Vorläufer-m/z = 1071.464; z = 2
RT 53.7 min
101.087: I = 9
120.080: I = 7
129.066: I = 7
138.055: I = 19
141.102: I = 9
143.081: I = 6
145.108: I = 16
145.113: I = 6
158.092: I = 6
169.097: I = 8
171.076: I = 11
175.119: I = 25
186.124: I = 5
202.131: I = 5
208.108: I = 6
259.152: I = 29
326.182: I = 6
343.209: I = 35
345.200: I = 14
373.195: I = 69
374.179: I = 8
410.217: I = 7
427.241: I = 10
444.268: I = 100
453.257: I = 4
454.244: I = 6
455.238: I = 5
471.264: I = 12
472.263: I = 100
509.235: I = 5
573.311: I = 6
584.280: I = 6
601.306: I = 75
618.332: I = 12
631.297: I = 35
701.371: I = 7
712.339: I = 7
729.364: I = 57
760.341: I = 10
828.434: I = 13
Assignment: [+144.1021]-NNVEQVC[+57.0215]C[+57.0215]SFEC[+57.0215]QPAR
ID confidence: 99%
Calculated mass: 2140.9210 Da
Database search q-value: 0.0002
Protein: Collagen alpha-1(VI) chain (COL6A1, P12109)
Residues: 241-256
Taxon: Homo sapiens
Observed mass: 2140.913 Da
Order taken from the database: C7-F10, P14-A15
Fragment assignments: 120.080 [Imm-F] | 141.102 [internal-PA-CO] | 145.108 [intact tag] | 158.092 [y(1)-NH3] | 169.097 [internal-PA] | 175.119 [y(1)] | 259.152 [b(1)] | 326.182 [y(3)-NH3] | 343.209 [y(3)] | 345.200 [a(2)] | 373.195 [b(2)] | 444.268 [a(3)] | 453.257 [y(4)-H2O] | 455.238 [b(3)-NH3] | 471.264 [y(4)] | 472.263 [b(3)] | 573.311 [a(4)] | 584.280 [b(4)-NH3] | 601.306 [b(4)] | 631.297 [y(5)] | 701.371 [a(5)] | 712.339 [b(5)-NH3] | 729.364 [b(5)] | 760.341 [y(6)] | 828.434 [b(6)]

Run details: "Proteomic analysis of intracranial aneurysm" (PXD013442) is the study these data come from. Taxon: Homo sapiens. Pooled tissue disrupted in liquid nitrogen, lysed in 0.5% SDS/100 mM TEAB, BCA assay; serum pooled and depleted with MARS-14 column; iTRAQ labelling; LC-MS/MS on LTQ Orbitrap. Sample details: material: brain vessel tissue; groups in itraq mix: control and three intracranial aneurysm subgroups (pooled). The protease here was trypsin. Instrument: LTQ Orbitrap; fragmentation: HCD.